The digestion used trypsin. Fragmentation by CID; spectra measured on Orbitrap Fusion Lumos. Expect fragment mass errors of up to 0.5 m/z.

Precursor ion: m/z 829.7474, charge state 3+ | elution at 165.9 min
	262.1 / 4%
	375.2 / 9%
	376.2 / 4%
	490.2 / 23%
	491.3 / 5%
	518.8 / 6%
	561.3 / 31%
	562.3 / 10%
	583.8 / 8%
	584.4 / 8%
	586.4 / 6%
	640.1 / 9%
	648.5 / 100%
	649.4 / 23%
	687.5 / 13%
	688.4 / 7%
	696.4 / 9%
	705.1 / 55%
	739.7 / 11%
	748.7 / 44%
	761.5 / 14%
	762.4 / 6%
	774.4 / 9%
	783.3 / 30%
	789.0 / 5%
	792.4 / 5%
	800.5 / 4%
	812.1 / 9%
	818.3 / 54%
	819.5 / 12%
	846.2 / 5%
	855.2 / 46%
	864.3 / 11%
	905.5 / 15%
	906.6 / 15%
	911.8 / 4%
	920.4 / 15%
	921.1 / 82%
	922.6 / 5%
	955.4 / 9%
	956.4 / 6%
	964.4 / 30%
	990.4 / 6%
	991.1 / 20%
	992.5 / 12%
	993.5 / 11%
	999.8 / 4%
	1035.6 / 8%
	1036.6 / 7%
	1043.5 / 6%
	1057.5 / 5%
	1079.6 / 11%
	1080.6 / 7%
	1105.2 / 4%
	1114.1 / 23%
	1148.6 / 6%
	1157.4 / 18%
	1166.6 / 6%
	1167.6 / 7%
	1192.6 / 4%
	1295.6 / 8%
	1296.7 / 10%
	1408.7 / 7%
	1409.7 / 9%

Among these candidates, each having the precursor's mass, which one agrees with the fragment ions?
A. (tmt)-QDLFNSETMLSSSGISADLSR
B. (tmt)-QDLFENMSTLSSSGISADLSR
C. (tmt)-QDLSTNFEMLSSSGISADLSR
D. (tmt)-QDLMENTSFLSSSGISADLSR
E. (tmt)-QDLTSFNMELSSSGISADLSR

Answer: E
Matched b and y ions: 14 for A, 14 for B, 17 for C, 16 for D and 19 for E.

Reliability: confident
Marked peaks:
* 262.1 = y2
* 375.2 = y3
* 490.2 = y4
* 491.3 = y4 isotope
* 561.3 = y5
* 562.3 = y5 isotope
* 586.4 = b3
* 648.5 = y6
* 649.4 = y6 isotope
* 687.5 = b4
* 688.4 = b4 isotope
* 705.1 = b10++
* 748.7 = b11++
* 761.5 = y7
* 762.4 = y7 isotope
* 774.4 = b5
* 800.5 = y8-H2O
* 818.3 = y8
* 819.5 = y8 isotope
* 855.2 = b14-H2O++
* 864.3 = b14++
* 905.5 = y9
* 920.4 = b15++
* 964.4 = b16++
* 990.4 = b17-H2O++
* 992.5 = y10
* 1035.6 = b7
* 1079.6 = y11
* 1080.6 = y11 isotope
* 1157.4 = b20++
* 1166.6 = b8
* 1192.6 = y12
* 1295.6 = b9
* 1408.7 = b10